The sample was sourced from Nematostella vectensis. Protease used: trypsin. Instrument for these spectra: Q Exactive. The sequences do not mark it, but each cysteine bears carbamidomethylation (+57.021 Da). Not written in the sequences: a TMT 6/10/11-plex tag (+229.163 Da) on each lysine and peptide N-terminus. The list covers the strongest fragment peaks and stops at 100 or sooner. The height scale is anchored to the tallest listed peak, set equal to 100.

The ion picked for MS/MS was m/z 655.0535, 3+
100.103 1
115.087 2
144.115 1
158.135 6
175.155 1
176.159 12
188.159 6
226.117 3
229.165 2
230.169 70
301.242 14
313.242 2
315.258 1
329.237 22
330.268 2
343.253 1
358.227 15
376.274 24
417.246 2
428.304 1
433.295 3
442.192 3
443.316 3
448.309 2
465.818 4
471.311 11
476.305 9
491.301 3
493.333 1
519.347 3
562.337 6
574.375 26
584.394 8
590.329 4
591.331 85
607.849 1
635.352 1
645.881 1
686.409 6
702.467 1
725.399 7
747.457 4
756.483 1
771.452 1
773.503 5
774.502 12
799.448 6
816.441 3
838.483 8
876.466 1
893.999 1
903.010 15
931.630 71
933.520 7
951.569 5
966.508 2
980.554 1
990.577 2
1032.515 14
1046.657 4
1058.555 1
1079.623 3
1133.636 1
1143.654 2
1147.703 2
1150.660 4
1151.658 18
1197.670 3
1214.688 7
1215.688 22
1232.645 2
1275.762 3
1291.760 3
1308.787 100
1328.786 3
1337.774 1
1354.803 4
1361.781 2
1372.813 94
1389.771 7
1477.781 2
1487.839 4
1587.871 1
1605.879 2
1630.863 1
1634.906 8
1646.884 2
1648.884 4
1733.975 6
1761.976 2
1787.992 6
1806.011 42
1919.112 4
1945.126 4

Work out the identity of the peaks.
| m/z | ion |
|---|---|
| 226.117 | int. PQ |
| 230.169 | cleaved tag |
| 301.242 | a1 |
| 329.237 | b1 |
| 376.274 | y1 |
| 442.192 | int. DPQT |
| 448.309 | a2 |
| 476.305 | b2 |
| 574.375 | y3 |
| 591.331 | b3 |
| 799.448 | int. PQTDK |
| 816.441 | b5 |
| 931.630 | y4 |
| 1032.515 | b7 |
| 1046.657 | y5 |
| 1147.703 | y6 |
| 1275.762 | y7 |
| 1354.803 | y8-H2O |
| 1361.781 | a8 |
| 1372.813 | y8 |
| 1389.771 | b8 |
| 1487.839 | y9 |
| 1587.871 | b10 |
| 1634.906 | y10 |

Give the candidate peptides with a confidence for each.
VFDPQTDKPTK
Probability correct: 99%
Alternative assignments: none

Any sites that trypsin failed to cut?
No site was missed.

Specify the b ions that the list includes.
b1, b2, b3, b5, b7, b8 and b10.

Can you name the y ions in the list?
y1, y3, y4, y5, y6, y7, y8, y9 and y10.

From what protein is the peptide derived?
Actin-related protein 2/3 complex subunit 3 (NEMVEDRAFT_v1g235176, A7SA67), residues 146 to 156.